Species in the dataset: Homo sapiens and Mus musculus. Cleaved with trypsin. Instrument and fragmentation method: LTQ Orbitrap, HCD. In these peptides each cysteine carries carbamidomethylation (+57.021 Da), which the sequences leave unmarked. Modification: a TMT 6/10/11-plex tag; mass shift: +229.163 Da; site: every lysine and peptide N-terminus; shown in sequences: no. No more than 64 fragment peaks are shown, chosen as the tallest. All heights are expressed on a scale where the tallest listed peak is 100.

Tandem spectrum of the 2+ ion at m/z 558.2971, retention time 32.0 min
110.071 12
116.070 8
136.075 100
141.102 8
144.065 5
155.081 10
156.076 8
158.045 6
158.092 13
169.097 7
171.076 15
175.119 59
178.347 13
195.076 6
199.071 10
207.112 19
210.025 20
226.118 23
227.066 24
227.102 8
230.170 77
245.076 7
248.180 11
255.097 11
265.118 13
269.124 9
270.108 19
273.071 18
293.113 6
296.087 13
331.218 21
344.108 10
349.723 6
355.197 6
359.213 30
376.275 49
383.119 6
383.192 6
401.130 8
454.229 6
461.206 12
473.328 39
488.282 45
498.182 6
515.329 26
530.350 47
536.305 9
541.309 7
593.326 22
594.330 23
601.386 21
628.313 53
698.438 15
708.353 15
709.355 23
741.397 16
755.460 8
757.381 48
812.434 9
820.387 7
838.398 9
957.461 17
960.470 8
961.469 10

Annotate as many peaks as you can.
[(175.119, "y1"), (488.282, "y4"), (757.381, "y7"), (359.213, "b1"), (628.313, "b4"), (741.397, "b5"), (812.434, "b6"), (158.092, "y1-NH3"), (331.218, "a1"), (270.108, "int(PGD)"), (383.192, "int(PGDL)"), (454.229, "int(PGDLA)"), (230.170, "cleaved tag")]

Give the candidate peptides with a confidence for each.
EPGDLAER
Probability correct: 0.98

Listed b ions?
b1, b4, b5 and b6.